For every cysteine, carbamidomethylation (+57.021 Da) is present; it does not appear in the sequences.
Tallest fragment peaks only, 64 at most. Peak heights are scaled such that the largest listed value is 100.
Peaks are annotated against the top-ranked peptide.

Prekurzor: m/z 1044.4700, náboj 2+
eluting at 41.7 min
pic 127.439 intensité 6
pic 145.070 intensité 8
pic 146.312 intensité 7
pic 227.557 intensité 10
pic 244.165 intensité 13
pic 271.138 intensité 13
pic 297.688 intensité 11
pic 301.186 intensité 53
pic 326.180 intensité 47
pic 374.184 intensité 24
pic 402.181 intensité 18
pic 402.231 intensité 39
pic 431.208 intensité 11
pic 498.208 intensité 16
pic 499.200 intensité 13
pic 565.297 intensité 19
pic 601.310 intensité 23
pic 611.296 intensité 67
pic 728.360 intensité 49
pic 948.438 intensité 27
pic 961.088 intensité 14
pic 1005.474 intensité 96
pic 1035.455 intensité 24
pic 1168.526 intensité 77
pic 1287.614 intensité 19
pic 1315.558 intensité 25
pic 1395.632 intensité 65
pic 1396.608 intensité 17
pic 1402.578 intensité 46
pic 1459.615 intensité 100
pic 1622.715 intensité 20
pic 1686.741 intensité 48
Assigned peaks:
ion	m/z
y(2)	244.17
int GGVG	271.14
y(3)	301.19
a(5)	374.18
b(5)	402.18
y(4)	402.23
b(7)-H2O	498.21
y(5)	565.30
b(8)-H2O	611.30
y(6)	728.36
y(8)	948.44
y(9)	1005.47
p-H2O++	1035.46
y(10)	1168.53
y(11)	1315.56
y(12)	1402.58
y(13)	1459.62
y(16)	1686.74
Candidate peptides:
1. GMGGVGGLGSM[Oxidation]YGGYYYTGPK | good
Modifications: oxidation on M11; Chemical formula: C93H134N22O29S2; Error: +6.0 ppm; Explained intensity: 74%; Stretches of unproven order: G1-V5, G6-L8, G14-Y15, P20-K21

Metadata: The sample was taken from Homo sapiens. The experiment used HCD for fragmentation.